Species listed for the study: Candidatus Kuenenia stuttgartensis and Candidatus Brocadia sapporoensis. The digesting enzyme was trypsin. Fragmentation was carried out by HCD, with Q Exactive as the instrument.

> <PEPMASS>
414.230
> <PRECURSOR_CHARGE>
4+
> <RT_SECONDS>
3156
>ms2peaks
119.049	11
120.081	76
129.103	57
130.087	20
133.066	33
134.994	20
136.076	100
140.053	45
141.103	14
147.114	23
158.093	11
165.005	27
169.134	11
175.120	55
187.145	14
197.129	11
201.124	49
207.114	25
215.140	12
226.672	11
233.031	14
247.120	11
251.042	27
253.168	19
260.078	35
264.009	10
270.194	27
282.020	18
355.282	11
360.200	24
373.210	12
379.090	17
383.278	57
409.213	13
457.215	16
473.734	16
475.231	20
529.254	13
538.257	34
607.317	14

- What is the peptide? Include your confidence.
  IRIPVEELEERDR
Assignment confidence: 99%

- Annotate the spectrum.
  {"175.120": "y1", "409.213": "y6^2", "473.734": "y7^2", "538.257": "y8^2", "270.194": "b2", "383.278": "b3", "158.093": "y1-17", "529.254": "y8-18^2", "253.168": "b2-17", "355.282": "a3"}

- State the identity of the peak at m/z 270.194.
  mz=270.194; ion=b2; description=the first 2 residues (IR), charge 1+